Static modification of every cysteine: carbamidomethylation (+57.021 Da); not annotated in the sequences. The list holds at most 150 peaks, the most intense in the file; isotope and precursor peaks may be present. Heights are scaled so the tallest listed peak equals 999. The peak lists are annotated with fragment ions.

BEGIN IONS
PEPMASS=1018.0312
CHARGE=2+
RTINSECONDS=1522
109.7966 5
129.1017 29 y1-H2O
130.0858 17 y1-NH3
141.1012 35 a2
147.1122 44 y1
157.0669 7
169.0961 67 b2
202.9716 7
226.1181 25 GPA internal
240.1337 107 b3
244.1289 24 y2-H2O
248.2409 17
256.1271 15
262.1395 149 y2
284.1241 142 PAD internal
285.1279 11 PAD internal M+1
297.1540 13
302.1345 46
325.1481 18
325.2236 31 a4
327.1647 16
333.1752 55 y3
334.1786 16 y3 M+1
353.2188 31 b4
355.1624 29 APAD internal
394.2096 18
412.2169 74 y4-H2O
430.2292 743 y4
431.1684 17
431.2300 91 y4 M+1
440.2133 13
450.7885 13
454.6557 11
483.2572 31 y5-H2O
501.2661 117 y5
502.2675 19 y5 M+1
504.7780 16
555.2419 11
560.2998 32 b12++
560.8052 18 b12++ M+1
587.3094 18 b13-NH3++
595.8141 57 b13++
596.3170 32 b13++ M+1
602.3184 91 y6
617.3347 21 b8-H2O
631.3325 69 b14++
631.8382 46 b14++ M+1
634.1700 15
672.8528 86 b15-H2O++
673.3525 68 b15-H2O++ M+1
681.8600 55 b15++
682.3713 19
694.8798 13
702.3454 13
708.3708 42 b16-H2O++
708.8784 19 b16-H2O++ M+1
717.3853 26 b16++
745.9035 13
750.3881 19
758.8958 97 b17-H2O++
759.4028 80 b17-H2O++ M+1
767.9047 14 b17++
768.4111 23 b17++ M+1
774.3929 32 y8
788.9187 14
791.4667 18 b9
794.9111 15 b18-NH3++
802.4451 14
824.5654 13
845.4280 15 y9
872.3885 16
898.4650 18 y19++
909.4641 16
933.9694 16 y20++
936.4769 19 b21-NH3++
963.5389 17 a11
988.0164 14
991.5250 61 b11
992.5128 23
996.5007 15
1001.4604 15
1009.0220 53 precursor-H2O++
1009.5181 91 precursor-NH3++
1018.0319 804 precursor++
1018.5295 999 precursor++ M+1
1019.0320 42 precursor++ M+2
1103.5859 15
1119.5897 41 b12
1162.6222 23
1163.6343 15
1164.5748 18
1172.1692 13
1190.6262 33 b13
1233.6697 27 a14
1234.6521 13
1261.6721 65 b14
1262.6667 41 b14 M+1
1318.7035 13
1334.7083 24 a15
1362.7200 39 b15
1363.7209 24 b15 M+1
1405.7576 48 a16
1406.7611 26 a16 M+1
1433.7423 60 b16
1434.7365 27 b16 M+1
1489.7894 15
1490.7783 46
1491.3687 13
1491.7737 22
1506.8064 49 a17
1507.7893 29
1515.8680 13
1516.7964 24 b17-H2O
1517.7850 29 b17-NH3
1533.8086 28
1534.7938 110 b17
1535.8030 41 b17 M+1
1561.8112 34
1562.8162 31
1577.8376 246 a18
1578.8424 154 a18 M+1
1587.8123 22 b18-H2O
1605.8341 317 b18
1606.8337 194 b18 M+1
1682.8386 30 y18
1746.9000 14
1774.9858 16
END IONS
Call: PAALGGPARAEQAATATAPADK
Conf.: 99%
PTMs: none; Chemical formula: C86H143N27O30; Share of listed intensity explained: 89%; Bond coverage: 15 of 21

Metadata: Sample details: run type: standard. Ion dissociation was performed by HCD. No biological sample was used; the peptides were synthesised.